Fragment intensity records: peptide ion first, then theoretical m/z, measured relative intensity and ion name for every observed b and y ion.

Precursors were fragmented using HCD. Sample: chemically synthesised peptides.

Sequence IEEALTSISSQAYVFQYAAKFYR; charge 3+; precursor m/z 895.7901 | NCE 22
175.119 16 = y1; 243.134 407 = b2; 372.177 204 = b3
443.214 375 = b4; 485.251 23 = y3; 556.298 264 = b5
597.309 28 = y9²⁺; 646.843 13 = y10²⁺; 657.345 118 = b6
684.383 18 = y5; 728.375 31 = y11²⁺; 744.377 57 = b7
755.420 12 = y6; 763.893 33 = y12²⁺; 827.922 45 = y13²⁺
857.461 46 = b8; 871.438 224 = y14²⁺; 914.954 664 = y15²⁺
944.494 22 = b9; 971.497 346 = y16²⁺; 1015.013 649 = y17²⁺
1065.536 999 = y18²⁺; 1122.078 323 = y19²⁺; 1157.597 189 = y20²⁺
1193.610 32 = y9; 1222.118 350 = y21²⁺; 1286.640 38 = y22²⁺
1393.685 13 = b13

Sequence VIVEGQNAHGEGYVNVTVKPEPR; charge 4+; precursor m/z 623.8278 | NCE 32
175.119 151 = y1; 213.160 831 = b2; 272.172 999 = y2
312.228 64 = b3; 313.685 84 = y5²⁺; 401.214 56 = y3
413.743 124 = y7²⁺; 463.277 66 = y8²⁺; 498.267 874 = y4
520.298 130 = y9²⁺; 561.293 92 = y15³⁺; 569.833 69 = y10²⁺
622.987 43 = y17³⁺; 626.351 459 = b6; 626.362 459 = y5
679.875 57 = y12²⁺; 684.680 309 = y19³⁺; 725.430 316 = y6
727.694 410 = y20³⁺; 760.717 739 = y21³⁺; 772.907 209 = y14²⁺
773.397 218 = b22³⁺; 798.412 117 = y22³⁺; 826.478 630 = y7
841.436 302 = y15²⁺; 876.955 81 = y16²⁺; 925.547 142 = y8
933.971 91 = b18²⁺; 933.977 91 = y17²⁺; 1005.511 95 = b10
1026.516 84 = y19²⁺; 1039.589 231 = y9; 1091.038 45 = y20²⁺
1138.658 40 = y10

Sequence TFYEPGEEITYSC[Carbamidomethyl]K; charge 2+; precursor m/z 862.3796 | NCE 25
147.113 24 = y1; 249.123 337 = b2; 307.143 20 = y2
394.175 52 = y3; 412.187 205 = b3; 541.229 126 = b4
557.239 40 = y4; 592.269 353 = y10²⁺; 656.790 33 = y11²⁺
658.286 71 = y5; 738.322 31 = y12²⁺; 771.371 26 = y6
900.413 42 = y7; 1066.473 21 = b9; 1086.477 45 = y9
1183.530 999 = y10; 1312.573 137 = y11; 1475.636 156 = y12

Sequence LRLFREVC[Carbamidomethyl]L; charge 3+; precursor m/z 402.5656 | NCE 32
132.102 156 = y1; 270.192 35 = b2; 292.133 25 = y2
343.727 276 = b5²⁺; 383.277 26 = b3; 408.248 999 = b6²⁺
457.782 309 = b7²⁺; 530.345 39 = b4; 537.797 123 = b8²⁺
815.489 9 = b6; 914.557 14 = b7

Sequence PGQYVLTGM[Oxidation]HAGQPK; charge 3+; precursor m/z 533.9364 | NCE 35
147.113 228 = y1; 155.081 429 = b2; 244.166 999 = y2
283.140 931 = b3; 319.174 290 = y6²⁺; 392.692 67 = y7²⁺
421.203 218 = y8²⁺; 429.246 348 = y4; 446.203 387 = b4
471.727 450 = y9²⁺; 500.283 407 = y5; 528.269 787 = y10²⁺
545.272 394 = b5; 550.763 66 = b10²⁺; 577.803 210 = y11²⁺
586.282 36 = b11²⁺; 637.342 394 = y6; 658.356 112 = b6
659.335 244 = y12²⁺; 678.822 57 = b13²⁺; 751.875 163 = y14²⁺
784.377 66 = y7; 816.425 46 = b8; 841.398 233 = y8
942.446 314 = y9; 1055.530 244 = y10; 1154.599 97 = y11

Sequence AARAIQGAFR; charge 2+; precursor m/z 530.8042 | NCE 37
143.081 301 = b2; 175.119 997 = y1; 299.183 289 = b3
306.185 20 = b6²⁺; 322.187 88 = y2; 334.696 98 = b7²⁺
370.214 156 = b8²⁺; 370.220 156 = b4; 393.224 61 = y3
450.246 462 = y4; 459.767 120 = y8²⁺; 483.304 150 = b5
495.286 67 = y9²⁺; 578.305 684 = y5; 611.362 205 = b6
668.384 380 = b7; 691.389 599 = y6; 739.421 695 = b8
762.426 999 = y7; 886.489 272 = b9